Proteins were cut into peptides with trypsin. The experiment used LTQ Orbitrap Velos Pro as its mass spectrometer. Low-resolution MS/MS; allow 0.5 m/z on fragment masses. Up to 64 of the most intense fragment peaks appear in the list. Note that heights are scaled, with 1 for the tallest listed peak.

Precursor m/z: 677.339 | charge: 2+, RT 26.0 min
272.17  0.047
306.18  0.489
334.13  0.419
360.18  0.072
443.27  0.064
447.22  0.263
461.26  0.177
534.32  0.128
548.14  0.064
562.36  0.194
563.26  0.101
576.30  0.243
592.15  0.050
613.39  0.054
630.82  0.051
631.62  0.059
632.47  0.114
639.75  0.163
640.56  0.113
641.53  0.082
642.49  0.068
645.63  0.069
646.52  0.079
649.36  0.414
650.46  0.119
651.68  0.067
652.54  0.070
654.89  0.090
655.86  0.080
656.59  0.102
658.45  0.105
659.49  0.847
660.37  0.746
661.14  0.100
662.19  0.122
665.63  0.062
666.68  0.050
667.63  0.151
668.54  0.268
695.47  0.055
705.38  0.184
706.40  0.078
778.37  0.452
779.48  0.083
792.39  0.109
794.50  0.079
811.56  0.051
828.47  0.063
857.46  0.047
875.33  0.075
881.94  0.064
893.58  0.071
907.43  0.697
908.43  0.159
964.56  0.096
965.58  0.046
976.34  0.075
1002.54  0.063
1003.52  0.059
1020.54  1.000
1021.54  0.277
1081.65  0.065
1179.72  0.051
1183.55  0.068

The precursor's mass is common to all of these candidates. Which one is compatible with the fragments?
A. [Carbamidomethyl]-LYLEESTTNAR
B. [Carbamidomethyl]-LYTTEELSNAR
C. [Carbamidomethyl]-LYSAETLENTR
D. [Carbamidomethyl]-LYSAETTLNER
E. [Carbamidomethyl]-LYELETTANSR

A
Compare the matched b and y ions: 16 for A, 10 for B, 7 for C, 6 for D and 12 for E.

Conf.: 85%
Interpreted peaks: y3 (360.18), y4 (461.26), y5 (562.36), y6 (649.36), y7 (778.37), y8 (907.43), y9 (1020.54), y10 (1183.55), b2 (334.13), b3 (447.22), b4 (576.30), b5 (705.38), b6 (792.39), b7 (893.58), b10 (1179.72), y4-H2O (443.27), y9-H2O (1002.54), b7-H2O (875.33), a2 (306.18), p-H2O 2+ (668.54), y6 M+1 (650.46), b5 M+1 (706.40), y7 M+1 (779.48), y8 M+1 (908.43), y9 M+1 (1021.54)